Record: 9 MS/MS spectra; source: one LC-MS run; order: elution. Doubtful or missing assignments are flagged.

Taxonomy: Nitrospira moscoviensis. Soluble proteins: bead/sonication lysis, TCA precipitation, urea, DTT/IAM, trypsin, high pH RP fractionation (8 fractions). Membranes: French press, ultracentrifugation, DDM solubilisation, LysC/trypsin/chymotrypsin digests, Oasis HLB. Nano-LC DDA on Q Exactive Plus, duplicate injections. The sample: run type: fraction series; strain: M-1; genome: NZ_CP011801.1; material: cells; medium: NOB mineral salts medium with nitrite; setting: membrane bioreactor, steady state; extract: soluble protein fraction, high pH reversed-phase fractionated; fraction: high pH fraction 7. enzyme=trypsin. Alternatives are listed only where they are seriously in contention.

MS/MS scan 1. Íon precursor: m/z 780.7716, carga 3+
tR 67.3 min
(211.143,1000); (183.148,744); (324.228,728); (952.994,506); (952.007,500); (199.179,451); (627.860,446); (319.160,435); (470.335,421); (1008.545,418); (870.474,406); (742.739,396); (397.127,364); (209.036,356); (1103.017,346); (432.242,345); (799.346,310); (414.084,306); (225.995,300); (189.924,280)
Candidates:
1. LPLIYAGNKDARPQIASVLGDK selected as M+1 | 90%
PTMs: none | Elemental formula: C105H175N29O31 | Organism: Nitrospira moscoviensis
Fragment annotation: {"183.15": "a2", "211.14": "b2", "319.16": "y3", "324.23": "b3", "432.24": "y4", "627.86": "y12^2", "742.74": "y21^3", "870.47": "y17^2", "952.01": "y18^2", "1008.55": "y19^2"}

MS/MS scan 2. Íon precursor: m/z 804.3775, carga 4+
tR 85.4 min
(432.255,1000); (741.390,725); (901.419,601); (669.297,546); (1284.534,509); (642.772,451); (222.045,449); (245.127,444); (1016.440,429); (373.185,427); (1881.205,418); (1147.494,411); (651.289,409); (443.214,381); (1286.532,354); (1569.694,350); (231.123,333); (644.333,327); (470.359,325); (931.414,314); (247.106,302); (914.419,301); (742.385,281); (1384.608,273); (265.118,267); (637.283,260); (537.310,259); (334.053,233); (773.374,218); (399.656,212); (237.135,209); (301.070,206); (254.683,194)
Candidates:
1. EYEKHPFPFQ[+0.9840]QLVWVHMDC[+57.0215]PPDGSLR selected as M+1 | 35%
2. EYEKHPFPFQQ[+0.9840]LVWVHMDC[+57.0215]PPDGSLR selected as M+1 | 30%
3. EYEKHPFPFQQLVWVHMDC[+57.0215]PPDGSLR selected as M+2 | 20%
Either deamidation, or the instrument picked a heavier isotope.
Organism: Nitrospira moscoviensis
Fragment annotation (top candidate): {"237.14": "int VH", "245.13": "int PF", "265.12": "a2", "432.26": "y4", "642.77": "y11^2", "644.33": "y6", "669.30": "b5-H2O", "741.39": "y7", "773.37": "b12^2", "901.42": "y8", "914.42": "b7-NH3", "931.41": "b7", "1016.44": "y9", "1147.49": "y10", "1284.53": "y11", "1569.69": "y13"}

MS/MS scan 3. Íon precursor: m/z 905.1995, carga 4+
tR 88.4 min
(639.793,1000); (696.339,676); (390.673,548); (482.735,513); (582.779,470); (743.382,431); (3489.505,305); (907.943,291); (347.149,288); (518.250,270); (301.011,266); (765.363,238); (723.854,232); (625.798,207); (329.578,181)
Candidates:
1. HAYHDVGLAAENLVLQATALGLASHQM[+15.9949]AGYHVDK selected as M+1 | 55%
2. something else | 45%
Fragment annotation: {"390.67": "b7^2", "482.74": "b9^2", "518.25": "b10^2", "582.78": "b11^2", "639.79": "b12^2", "696.34": "b13^2", "765.36": "y14^2", "907.94": "y17^2"}

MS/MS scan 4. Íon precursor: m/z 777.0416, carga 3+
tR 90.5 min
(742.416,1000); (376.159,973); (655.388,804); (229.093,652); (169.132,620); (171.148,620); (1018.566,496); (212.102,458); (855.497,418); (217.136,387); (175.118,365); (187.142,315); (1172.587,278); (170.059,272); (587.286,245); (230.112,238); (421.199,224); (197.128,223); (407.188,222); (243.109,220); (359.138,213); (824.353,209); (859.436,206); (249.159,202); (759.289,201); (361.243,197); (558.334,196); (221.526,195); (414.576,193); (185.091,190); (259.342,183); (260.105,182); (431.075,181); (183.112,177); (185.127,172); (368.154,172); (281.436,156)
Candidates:
1. NNFM[+15.9949]PC[+57.0215]TGTVTAYLSPGGIGVR selected as M+1 | 90%
PTMs: oxidation on M4 and carbamidomethylation on C6 | Elemental formula: C100H158N28O32S2 | Organism: Nitrospira moscoviensis
Fragment annotation: {"175.12": "y1", "185.09": "int SP", "212.10": "int PGG", "229.09": "b2", "359.14": "b3-NH3", "376.16": "b3", "558.33": "y6", "655.39": "y7", "742.42": "y8", "855.50": "y9", "1018.57": "y10"}

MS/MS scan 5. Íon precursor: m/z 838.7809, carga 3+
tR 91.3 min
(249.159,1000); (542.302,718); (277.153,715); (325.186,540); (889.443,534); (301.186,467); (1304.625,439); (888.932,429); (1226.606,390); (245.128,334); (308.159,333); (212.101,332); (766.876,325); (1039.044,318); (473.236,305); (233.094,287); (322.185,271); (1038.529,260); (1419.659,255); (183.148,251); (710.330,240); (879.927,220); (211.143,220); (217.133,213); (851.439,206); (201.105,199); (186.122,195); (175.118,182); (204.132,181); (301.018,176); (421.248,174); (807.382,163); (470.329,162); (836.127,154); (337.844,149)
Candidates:
1. NPLIGLGSLATHLAEQDQLPQAAR selected as M+1 | 90%
PTMs: none | Elemental formula: C109H181N33O35 | Organism: Nitrospira moscoviensis
Fragment annotation: {"175.12": "y1", "212.10": "b2", "308.16": "b3-NH3", "322.19": "int HLA", "325.19": "b3", "542.30": "y5", "1038.53": "y20^2", "1226.61": "y11"}

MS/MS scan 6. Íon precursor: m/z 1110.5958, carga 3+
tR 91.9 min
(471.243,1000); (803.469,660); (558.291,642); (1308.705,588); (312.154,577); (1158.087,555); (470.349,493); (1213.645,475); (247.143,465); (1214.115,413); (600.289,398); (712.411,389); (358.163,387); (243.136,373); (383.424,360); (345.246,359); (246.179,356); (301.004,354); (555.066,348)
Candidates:
1. IIEDLEPKPGRPFTNTQN[+0.9840]YVIVPDVFVVK selected as M+1 | 30%
2. IIEDLEPKPGRPFTN[+0.9840]TQNYVIVPDVFVVK selected as M+1 | 25%
3. IIEDLEPKPGRPFTNTQ[+0.9840]NYVIVPDVFVVK selected as M+1 | 5%
4. something else | 40%
Fragment annotation (top candidate): {"246.18": "y2", "312.15": "int VPD", "345.25": "y3", "471.24": "b4", "558.29": "int PDVFV", "803.47": "y7", "1214.12": "b21^2", "1308.71": "y23^2"}

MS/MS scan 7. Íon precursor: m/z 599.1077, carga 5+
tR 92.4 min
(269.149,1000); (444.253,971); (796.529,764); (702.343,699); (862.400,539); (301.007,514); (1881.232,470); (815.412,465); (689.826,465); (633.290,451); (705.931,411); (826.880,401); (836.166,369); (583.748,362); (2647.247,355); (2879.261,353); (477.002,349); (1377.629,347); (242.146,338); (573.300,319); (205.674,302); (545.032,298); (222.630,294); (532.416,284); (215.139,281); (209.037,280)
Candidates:
1. DGHSHPAHISPEIMAAALAGIVIEEPATR selected as M+1 | 60%
2. something else | 40%
Fragment annotation: {"222.63": "y4^2", "444.25": "y4", "573.30": "y5", "633.29": "b12^2", "689.83": "b13^2", "702.34": "y6", "815.41": "y7"}

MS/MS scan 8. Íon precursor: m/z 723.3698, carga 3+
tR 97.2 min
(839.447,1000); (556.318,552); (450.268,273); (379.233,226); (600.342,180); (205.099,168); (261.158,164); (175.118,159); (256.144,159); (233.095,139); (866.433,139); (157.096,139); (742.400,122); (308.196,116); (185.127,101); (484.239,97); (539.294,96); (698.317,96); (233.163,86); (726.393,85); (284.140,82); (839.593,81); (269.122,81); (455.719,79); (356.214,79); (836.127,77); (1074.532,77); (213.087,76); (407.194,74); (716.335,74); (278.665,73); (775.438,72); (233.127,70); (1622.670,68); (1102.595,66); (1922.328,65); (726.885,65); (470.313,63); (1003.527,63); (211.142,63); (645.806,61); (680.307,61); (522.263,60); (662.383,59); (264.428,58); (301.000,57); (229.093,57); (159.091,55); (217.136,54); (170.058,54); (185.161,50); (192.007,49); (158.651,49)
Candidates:
1. TMSPDALPPLAAYPWPGNIR selected as M+1 | 90%
PTMs: none | Elemental formula: C100H151N25O27S | Organism: Nitrospira moscoviensis
Fragment annotation: {"159.09": "Imm-W", "175.12": "y1", "185.13": "int AL", "205.10": "a2", "211.14": "int LP", "213.09": "int PD", "233.10": "b2", "256.14": "int PW-CO", "269.12": "int PGN", "278.67": "y5^2", "284.14": "int PW", "308.20": "int LPP", "379.23": "int ALPP", "450.27": "int PPLAA", "539.29": "y5-NH3", "556.32": "y5", "698.32": "b7-H2O", "716.34": "b7", "726.39": "y13^2", "742.40": "y6", "839.45": "y7"}

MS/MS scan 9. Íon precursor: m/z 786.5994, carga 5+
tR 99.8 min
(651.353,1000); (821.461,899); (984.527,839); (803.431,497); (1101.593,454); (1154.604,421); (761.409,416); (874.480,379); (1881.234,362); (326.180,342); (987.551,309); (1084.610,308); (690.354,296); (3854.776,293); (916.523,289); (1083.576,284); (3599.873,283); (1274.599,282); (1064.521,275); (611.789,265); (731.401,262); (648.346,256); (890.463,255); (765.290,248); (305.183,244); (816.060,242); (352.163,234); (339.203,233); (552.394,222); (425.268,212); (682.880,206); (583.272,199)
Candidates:
1. LKDVAAYEQWYQTPHAYPQLLQEAVYGLPELHR selected as M+2 | 50%
2. something else | 50%
Fragment annotation: {"326.18": "y5^2", "339.20": "b3-H2O", "425.27": "y3", "651.35": "y5", "761.41": "b7", "821.46": "y7", "874.48": "y15-H2O^2", "890.46": "b8", "984.53": "y8", "1083.58": "y9"}